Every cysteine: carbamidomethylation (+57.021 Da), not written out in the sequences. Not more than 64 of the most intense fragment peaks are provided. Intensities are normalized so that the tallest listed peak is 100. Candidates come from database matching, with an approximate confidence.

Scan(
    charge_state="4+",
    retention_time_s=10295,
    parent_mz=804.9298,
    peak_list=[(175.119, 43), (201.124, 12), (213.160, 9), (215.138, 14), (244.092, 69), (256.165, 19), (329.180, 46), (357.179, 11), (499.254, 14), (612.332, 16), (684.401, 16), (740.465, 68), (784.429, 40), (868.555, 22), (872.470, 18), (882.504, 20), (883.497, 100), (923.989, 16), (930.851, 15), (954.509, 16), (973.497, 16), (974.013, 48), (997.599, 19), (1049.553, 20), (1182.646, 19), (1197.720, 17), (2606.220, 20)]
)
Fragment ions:
175.119	y1
201.124	internal VT
215.138	internal TL
244.092	b3
256.165	internal IAA
329.180	a4
357.179	b4
499.254	b6
612.332	b7
740.465	y6
868.555	y7
872.470	y15²⁺
997.599	y8
1197.720	y10
Assignment: AGDIAALIGM[Oxidation]KDVTTGDTLCSIEKPIILER (prob. 90%)
Precursor mass error: +3.7 ppm
Explained intensity: 52%
Cleavages seen: 10 of 29
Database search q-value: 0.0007
Protein match: Elongation factor G 1 (fusA, Q9HWD2)
Taxon: Pseudomonas aeruginosa
Observed mass: 3215.690 Da

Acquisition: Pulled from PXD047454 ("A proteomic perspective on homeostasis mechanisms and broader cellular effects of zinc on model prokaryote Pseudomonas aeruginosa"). The sample was sourced from Pseudomonas aeruginosa PAO1. Experimental condition: material: cells; medium: M9 minimal medium; time: 16 h (mid-log phase). For digestion, trypsin was used. Note that the instrument was Q Exactive.